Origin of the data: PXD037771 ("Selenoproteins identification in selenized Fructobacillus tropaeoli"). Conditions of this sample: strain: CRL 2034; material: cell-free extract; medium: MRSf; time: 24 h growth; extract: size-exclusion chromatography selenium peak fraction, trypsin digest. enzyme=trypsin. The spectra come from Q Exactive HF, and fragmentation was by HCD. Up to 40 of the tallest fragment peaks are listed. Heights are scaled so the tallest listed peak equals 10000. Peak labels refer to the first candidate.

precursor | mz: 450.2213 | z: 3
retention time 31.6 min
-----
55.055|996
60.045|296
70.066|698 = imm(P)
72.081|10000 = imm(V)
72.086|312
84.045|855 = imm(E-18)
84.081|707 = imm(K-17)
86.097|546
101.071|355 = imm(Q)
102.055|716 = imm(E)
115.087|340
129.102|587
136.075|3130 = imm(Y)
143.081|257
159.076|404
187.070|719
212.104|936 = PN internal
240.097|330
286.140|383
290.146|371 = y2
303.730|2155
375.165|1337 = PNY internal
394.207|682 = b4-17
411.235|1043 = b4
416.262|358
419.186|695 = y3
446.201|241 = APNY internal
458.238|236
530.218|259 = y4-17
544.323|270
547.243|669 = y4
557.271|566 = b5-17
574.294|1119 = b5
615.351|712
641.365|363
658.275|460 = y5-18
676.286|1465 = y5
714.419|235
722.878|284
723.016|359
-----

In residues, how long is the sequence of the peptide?
It has 11 residues.

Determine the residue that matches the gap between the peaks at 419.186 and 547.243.
Observed 128.057, residue mass 128.059, matched to glutamine (Q).

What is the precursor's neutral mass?
1347.642 Da, found by subtracting 1.00728 from the m/z and multiplying the difference by 3.

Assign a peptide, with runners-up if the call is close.
#1 KAPNYVEQERD	99%

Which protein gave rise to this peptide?
IMP dehydrogenase/GMP reductase (GuaB) (R53137_KAKDMLNK_00532, A0ABM9MRT8), residues 309 to 319 (other genes whose proteins hold it: 1).

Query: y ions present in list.
y2, y3, y4 and y5.